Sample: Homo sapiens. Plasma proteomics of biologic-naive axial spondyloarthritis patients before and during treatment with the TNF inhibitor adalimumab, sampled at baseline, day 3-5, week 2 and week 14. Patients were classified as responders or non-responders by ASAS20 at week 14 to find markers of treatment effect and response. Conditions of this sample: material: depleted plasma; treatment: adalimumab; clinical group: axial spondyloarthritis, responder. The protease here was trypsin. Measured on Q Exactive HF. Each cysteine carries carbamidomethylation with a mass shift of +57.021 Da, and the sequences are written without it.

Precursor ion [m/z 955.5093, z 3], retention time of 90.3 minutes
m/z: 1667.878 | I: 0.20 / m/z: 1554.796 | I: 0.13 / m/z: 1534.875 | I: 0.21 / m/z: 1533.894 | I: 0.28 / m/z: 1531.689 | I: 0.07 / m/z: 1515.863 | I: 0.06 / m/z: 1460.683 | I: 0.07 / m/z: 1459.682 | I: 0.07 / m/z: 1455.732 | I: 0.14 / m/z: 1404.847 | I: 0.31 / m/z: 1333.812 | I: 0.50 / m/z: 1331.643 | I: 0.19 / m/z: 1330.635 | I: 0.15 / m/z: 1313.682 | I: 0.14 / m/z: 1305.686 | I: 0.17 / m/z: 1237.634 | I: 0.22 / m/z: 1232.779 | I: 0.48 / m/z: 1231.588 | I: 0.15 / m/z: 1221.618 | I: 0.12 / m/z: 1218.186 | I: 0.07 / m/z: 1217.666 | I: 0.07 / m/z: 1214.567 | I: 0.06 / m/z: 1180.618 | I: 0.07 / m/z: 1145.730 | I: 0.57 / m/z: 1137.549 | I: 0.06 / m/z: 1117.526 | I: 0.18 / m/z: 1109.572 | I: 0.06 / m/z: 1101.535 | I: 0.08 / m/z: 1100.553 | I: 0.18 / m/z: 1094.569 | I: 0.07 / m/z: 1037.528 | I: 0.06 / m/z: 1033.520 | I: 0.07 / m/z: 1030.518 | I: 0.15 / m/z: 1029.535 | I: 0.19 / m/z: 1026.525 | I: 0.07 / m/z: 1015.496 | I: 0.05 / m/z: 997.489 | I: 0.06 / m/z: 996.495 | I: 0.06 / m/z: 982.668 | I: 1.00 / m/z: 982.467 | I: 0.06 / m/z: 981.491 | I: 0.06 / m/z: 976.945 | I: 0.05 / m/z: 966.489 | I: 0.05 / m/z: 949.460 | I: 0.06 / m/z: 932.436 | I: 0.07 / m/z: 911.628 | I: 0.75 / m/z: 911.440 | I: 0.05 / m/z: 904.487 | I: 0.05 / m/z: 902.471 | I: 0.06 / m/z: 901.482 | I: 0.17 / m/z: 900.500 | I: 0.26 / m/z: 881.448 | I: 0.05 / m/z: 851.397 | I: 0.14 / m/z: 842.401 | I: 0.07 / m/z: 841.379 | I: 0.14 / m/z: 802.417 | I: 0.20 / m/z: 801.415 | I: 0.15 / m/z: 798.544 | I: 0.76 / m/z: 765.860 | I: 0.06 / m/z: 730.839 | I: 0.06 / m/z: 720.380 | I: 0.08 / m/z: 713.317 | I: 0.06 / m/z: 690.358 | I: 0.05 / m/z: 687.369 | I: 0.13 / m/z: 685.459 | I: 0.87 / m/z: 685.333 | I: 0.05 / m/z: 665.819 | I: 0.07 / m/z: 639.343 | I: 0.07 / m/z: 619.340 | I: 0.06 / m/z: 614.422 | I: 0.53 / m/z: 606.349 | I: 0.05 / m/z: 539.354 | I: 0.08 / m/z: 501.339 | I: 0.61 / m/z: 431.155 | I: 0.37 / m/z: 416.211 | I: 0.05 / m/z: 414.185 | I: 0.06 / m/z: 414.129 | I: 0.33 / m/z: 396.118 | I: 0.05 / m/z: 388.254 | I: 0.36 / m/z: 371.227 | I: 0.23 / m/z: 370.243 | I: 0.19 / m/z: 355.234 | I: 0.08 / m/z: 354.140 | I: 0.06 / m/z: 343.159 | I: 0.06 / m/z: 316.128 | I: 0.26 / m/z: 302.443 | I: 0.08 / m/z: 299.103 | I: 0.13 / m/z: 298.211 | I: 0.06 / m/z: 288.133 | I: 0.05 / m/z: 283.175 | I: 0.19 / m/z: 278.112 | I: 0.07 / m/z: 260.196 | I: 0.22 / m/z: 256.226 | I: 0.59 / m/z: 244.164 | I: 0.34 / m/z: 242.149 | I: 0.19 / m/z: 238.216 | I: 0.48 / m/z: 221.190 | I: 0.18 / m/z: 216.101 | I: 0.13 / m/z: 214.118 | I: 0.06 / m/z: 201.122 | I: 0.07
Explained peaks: 260.20 is y2, 388.25 is y3, 501.34 is y4, 614.42 is y5, 685.46 is y6, 798.54 is y7, 911.63 is y8, 982.67 is y9, 1145.73 is y10, 1232.78 is y11, 1333.81 is y12, 1404.85 is y13, 1533.89 is y14, 316.13 is b2, 431.16 is b3, 713.32 is b6, 841.38 is b7, 1117.53 is b9, 1231.59 is b10, 1330.64 is b11, 665.82 is b11^2, 1459.68 is b12, 765.86 is b13^2, 976.95 is b17^2, 370.24 is y3-18, 371.23 is y3-17, 1515.86 is y14-18, 1214.57 is b10-17, 851.40 is b15-17^2, 932.44 is b16-18^2, 288.13 is a2, 685.33 is a6, 214.12 is NV internal, 242.15 is QL internal, 278.11 is YN internal, 283.18 is PGK internal, 298.21 is ALL internal, 343.16 is NVE internal, 355.23 is LLQ internal, 1331.64 is b11+i, 1460.68 is b12+i
Likeliest peptide: WEDPGKQLYNVEATSYALLALLQLK picked at isotope +1
ID confidence: 0.85
Modifications: none; Formula: C133H207N31O39; Matched intensity: 60%; From protein: Complement C3 (C3, P01024); Species: Homo sapiens; Neutral mass: 2863.506 Da (M+1 peak); Order not shown by the fragments: W1-E2, P4-K6, L8-Y9, L24-K25